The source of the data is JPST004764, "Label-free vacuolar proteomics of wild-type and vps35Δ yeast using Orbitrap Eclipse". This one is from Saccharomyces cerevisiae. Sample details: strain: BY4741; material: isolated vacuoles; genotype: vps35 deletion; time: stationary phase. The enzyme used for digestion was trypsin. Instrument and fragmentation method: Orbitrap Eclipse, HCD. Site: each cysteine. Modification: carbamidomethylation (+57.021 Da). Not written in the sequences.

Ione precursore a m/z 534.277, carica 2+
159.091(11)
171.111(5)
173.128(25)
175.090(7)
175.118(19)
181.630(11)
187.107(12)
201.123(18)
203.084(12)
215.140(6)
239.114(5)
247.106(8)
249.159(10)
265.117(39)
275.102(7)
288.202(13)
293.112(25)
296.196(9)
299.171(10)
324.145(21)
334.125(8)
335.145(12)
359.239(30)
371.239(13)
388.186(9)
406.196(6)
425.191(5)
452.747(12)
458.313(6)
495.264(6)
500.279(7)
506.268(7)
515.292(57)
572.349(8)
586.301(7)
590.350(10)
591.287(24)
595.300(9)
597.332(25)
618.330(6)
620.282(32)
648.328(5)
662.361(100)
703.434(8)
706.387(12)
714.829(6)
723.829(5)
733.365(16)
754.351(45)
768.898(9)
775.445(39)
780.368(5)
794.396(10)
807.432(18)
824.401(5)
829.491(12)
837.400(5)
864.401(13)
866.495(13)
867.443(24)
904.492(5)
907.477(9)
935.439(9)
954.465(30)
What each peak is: 175.12 = y1 | 371.24 = y3 | 515.29 = y5 | 662.36 = y6 | 775.45 = y7 | 293.11 = b2 | 406.20 = b3 | 275.10 = b2-H2O | 388.19 = b3-H2O | 265.12 = a2
Best candidate: EYIFGSPVR, 0.98
Modified residues: none
Molecular formula: C50H74N12O14
Calculated mass: 1066.5447 Da
Explained intensity: 32%
Protein match: Protein LST4 (LST4, P34239)
Residues: 161-169
Organism: Saccharomyces cerevisiae
Neutral mass: 1066.539 Da
Probable second peptide in the scan: YPTSISFPR [z=2] - 506.27 = y4 | 706.39 = y6 | 807.43 = y7 | 904.49 = y8